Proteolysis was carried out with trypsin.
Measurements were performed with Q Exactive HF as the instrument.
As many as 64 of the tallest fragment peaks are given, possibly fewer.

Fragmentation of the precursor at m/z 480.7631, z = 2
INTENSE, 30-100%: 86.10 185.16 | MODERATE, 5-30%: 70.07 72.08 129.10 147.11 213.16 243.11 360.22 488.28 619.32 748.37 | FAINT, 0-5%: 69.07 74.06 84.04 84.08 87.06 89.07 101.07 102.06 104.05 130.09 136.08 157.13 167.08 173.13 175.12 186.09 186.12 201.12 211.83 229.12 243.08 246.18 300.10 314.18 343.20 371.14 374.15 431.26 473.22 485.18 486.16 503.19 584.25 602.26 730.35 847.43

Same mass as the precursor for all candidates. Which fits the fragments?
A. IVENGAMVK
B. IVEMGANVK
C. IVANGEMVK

Candidate B, IVEMGANVK. Ion types: b and y; matched: 6 for A, 9 for B and 5 for C.

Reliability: 99%
Peak annotations: {"86.10": "immonium L/I", "185.16": "a2", "72.08": "immonium V", "213.16": "b2", "748.37": "y7", "619.32": "y6", "488.28": "y5", "147.11": "y1", "129.10": "y1-H2O", "243.11": "int. GAN", "360.22": "y3", "246.18": "y2", "730.35": "y7-H2O", "847.43": "y8", "201.12": "int. VE-CO", "84.08": "immonium K-NH3", "229.12": "int. VE", "343.20": "y3-NH3", "87.06": "immonium N", "84.04": "immonium E-H2O", "102.06": "immonium E", "130.09": "y1-NH3", "374.15": "int. MGAN", "431.26": "y4", "104.05": "immonium M", "186.09": "int. AN"}